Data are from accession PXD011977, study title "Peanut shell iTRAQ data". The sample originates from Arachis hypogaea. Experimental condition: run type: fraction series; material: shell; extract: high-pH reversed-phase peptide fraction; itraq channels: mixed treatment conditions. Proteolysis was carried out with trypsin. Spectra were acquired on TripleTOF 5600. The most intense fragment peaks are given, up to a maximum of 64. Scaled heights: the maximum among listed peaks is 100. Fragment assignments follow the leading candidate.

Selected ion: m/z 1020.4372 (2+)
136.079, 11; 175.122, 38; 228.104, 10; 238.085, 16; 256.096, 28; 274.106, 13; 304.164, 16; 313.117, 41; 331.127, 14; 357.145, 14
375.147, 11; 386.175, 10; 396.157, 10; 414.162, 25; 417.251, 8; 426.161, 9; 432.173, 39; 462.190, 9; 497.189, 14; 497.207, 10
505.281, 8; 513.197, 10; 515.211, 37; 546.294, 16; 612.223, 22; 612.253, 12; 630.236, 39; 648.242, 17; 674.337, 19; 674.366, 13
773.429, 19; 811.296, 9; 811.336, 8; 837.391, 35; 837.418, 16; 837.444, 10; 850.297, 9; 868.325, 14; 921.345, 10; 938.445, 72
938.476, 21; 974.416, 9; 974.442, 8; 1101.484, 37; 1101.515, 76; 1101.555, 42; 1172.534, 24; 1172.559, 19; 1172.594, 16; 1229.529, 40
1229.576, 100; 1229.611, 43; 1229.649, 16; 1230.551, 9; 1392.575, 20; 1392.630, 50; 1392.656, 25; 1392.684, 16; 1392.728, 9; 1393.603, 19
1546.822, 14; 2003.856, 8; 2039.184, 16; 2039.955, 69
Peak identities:
- 175.122: y1+ +R
- 304.164: y2+ +E
- 417.251: y3+ +L
- 546.294: y4+ +E
- 674.337: y5+ +Q
- 837.418: y6+ +Y
- 938.445: y7+ +T
- 1101.515: y8+ +Y
- 1172.559: y9+ +A
- 1229.576: y10+ +G
- 1392.656: y11+ +Y
- 274.106: b3+ +[Acetyl]-GSS
- 331.127: b4+ +G
- 432.173: b5+ +T
- 648.242: b7+ +TD
- 811.296: b8+ +Y
- 868.325: b9+ +G
- 256.096: b3-H2O+
- 313.117: b4-H2O+
- 414.162: b5-H2O+
- 515.211: b6-H2O+
- 630.236: b7-H2O+
- 921.345: b10-H2O+
Top hit: [Acetyl]-GSSGTTDYGAYTYQELER, 0.99
PTMs: acetylation on the N-terminus
Formula: C87H126N22O35
Theoretical neutral mass: 2038.8756 Da
Mass error: -7.7 ppm
Explained intensity: 48%
Bond coverage: 14 of 17
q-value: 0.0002
Source protein: NAD-dependent epimerase/dehydratase domain-containing protein (Ahy_A06g027525, A0A445CNY6)
Observed mass: 2038.860 Da
Order not fixed by the main ion series: G1-S3, T6-D7